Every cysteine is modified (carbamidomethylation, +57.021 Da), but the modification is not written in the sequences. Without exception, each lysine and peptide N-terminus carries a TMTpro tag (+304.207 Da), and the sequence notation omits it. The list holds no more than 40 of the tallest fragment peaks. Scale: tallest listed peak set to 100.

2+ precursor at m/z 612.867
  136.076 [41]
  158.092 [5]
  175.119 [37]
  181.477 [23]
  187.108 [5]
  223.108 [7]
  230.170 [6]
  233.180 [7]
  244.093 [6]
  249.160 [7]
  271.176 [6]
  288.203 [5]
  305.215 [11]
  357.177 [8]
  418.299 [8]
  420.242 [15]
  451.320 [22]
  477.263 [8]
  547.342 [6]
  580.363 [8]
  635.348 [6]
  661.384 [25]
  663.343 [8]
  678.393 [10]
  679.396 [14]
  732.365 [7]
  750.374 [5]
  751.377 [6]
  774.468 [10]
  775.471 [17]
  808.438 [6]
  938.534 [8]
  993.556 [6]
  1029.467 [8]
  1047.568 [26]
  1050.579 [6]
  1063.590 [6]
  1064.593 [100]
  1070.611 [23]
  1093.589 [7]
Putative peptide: IENIYIR
Posterior probability: 50%
Alternative assignments: IENIYLR 50%
The sequence fits with Ile and with Leu.
Precursor neutral mass: 1223.719 Da
Fragment matches (top candidate): y1 = 175.119 | y2 = 288.203 | y5 = 678.393 | b1 = 418.299 | b2 = 547.342 | b3 = 661.384 | b4 = 774.468 | y1-17 = 158.092 | y2-17 = 271.176 | internal-ENI = 357.177 | immonium Y = 136.076 | intact tag = 305.215

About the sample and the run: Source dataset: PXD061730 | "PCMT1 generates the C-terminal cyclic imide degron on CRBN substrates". Organisms in this study: Homo sapiens and Mus musculus. The study tests whether the enzyme PCMT1 forms the C-terminal cyclic imide degron recognised by cereblon (CRBN), and how PCMT1 and CRBN regulate substrates such as GLUL and PPA1. The deposited runs are high-pH fractions of one TMT-multiplexed proteome of hippocampus from wild-type and Crbn knockout mice, with 4 mice per genotype. Urea lysis, reduction and alkylation, methanol-chloroform precipitation, Lys-C/trypsin digestion, TMTpro 16-plex labelling, high-pH reverse-phase fractionation into 20 pooled fractions, LC-MS/MS on an Orbitrap Eclipse. Experimental condition: run type: fraction series; material: hippocampus; tmt channels: wild type and Crbn knockout mice (4 each); fraction: 14. The enzyme used for digestion was trypsin. Note that the data were acquired on Orbitrap Eclipse with HCD fragmentation.